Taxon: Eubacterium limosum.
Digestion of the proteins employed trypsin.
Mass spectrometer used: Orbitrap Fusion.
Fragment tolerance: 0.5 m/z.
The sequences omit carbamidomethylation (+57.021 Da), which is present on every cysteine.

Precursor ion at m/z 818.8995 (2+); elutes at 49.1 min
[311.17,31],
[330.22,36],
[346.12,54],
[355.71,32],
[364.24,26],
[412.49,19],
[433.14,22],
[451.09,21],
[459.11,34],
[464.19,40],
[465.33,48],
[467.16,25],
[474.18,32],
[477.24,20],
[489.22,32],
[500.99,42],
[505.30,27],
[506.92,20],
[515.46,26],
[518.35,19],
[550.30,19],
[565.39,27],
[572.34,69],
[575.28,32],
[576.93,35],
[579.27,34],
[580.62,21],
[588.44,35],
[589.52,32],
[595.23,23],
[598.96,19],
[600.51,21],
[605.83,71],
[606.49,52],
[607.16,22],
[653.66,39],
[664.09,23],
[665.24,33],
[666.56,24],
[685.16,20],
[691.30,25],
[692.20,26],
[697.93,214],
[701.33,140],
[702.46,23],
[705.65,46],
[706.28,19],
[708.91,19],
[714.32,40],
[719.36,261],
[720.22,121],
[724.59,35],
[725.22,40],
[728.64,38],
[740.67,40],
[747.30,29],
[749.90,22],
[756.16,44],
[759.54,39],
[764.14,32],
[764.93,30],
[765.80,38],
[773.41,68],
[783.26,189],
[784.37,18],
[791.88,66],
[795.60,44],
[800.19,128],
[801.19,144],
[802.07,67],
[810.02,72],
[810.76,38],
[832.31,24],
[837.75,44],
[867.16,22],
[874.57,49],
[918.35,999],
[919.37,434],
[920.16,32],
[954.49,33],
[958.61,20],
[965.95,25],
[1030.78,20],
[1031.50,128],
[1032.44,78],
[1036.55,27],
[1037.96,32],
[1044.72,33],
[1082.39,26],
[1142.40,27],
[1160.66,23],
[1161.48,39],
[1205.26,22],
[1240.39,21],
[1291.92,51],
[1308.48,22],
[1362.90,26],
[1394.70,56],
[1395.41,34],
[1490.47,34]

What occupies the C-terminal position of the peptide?
Residue: lysine (K).

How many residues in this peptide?
Number of residues: 14.

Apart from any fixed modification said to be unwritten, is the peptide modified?
Nope.

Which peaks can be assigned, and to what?
346.12  y3
474.18  y4
575.28  y5
706.28  y6
918.35  y8
1031.50  y9
1160.66  y10
1394.70  y12
697.93  y12++
330.22  b3
477.24  b4
719.36  b6
701.33  b6-H2O
691.30  a6
702.46  b6-H2O isotope
720.22  b6 isotope
919.37  y8 isotope
1032.44  y9 isotope

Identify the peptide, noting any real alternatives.
IESFELPDMTQAQK, 99%

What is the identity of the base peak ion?
Ion y8 is the peak at m/z 918.35: the last 8 residues (PDMTQAQK), charge 1+.